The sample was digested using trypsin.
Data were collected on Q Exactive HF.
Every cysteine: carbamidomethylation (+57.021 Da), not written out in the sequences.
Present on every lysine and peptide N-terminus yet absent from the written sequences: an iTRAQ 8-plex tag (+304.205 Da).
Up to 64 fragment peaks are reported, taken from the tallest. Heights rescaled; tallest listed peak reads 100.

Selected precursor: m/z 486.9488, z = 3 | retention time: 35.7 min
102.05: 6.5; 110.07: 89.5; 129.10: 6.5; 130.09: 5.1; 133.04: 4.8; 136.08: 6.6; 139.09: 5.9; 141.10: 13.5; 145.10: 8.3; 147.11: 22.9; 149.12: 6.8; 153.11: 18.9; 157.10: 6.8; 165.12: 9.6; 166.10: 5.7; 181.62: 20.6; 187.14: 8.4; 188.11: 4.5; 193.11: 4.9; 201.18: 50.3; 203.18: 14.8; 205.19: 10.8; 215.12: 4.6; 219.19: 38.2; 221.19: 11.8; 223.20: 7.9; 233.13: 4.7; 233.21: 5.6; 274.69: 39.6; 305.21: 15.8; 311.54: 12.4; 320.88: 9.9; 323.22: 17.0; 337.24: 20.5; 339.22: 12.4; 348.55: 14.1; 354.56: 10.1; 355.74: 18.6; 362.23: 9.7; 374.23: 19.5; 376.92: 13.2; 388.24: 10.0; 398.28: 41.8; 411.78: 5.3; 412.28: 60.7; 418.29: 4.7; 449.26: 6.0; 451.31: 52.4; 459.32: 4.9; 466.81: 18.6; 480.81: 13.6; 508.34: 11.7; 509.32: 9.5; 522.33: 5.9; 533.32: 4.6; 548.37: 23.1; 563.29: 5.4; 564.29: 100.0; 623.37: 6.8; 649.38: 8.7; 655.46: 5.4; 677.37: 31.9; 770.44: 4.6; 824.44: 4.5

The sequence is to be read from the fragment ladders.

The neutral mass is 1457.825 Da for the 3+ precursor at m/z 486.9488.

The b ions, taken from the N-terminus, build up from a proton (1.007):
b1 362.23: +361.22 = G with the terminal +304.21
b2 449.26: +87.03 = S
b3 564.29: +115.03 = D
b4 677.37: +113.08 = L/I
b5 824.44: +147.07 = F
MH+ less water exceeds the last b ion by 616.38, corresponding to a stretch of undetermined residues

So far the sequence reads GSDLF{616.38}, with masses in place of the unread parts. L = Leu or Ile.

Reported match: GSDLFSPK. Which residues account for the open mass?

The gap of 616.38 is SPK[+304.2054], calculated 616.385.
Calculated mass 1457.834 Da; observed 1457.825 Da.

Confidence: 99%
Marked peaks:
  451.31 y1
  548.37 y2
  274.69 y2++
  362.23 b1
  449.26 b2
  564.29 b3
  677.37 b4
  824.44 b5
  649.38 a4
  305.21 tag ion